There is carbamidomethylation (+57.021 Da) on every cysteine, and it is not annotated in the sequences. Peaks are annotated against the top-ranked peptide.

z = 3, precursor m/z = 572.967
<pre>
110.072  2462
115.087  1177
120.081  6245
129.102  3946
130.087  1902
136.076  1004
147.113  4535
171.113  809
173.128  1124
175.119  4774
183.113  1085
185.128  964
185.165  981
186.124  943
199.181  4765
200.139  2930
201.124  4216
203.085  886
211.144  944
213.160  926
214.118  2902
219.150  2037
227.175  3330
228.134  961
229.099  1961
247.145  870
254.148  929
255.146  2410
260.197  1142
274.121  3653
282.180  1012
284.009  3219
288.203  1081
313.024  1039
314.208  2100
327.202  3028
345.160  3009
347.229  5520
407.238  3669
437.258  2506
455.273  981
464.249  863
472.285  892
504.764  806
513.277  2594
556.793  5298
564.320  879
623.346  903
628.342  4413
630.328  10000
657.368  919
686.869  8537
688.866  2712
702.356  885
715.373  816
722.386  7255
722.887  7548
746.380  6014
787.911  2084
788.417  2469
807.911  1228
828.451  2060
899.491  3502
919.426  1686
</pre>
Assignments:
| m/z | ion |
|---|---|
| 115.087 | a2 |
| 120.081 | immonium F |
| 175.119 | y1 |
| 254.148 | internal PGV |
| 274.121 | b3 |
| 345.160 | b4 |
| 407.238 | y7++ |
| 504.764 | y9-NH3++ |
| 513.277 | y9++ |
| 556.793 | y10++ |
| 630.328 | y11++ |
| 657.368 | y6 |
| 686.869 | y12++ |
| 722.386 | y13++ |
| 722.887 | y13++ iso1 |
| 787.911 | y14++ |
| 788.417 | y14++ iso1 |
Peptide candidates: {"AAMALFSPDRPGVTQR": 0.99}
Modifications: none; Elemental formula: C74H121N23O22S; Organism: Homo sapiens; Order taken from the database: P8-D9, P11-Q15

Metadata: Taxon: Homo sapiens. Fragmentation was carried out by HCD.